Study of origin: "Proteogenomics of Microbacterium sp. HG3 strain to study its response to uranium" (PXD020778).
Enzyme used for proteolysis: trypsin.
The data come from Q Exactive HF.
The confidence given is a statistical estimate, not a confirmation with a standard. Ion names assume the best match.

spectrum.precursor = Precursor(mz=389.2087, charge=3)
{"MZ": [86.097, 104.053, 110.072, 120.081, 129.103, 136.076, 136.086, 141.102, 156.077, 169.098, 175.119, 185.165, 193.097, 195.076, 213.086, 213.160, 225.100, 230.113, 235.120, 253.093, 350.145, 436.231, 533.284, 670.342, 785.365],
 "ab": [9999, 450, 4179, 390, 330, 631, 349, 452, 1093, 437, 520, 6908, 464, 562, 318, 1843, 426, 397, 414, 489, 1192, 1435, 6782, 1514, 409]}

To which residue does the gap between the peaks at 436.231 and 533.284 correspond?
Peak-to-peak difference 97.053; matches proline (P), residue mass 97.053.

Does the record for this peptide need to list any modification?
No, nothing to report.

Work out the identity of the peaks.
y1 +R: 175.119
y4 +GFG: 436.231
y5 +P: 533.284
y6 +H: 670.342
y7 +D: 785.365
b2 +VI: 213.160
a2: 185.165
int AP-CO: 141.102
int AP: 169.098
int PD: 213.086
int DH-CO: 225.100
int HP: 235.120
int DH: 253.093
int PDH: 350.145
imm. L/I: 86.097
imm. H: 110.072
imm. F: 120.081

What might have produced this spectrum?
VIAPDHPGFGR
Estimated confidence: 99%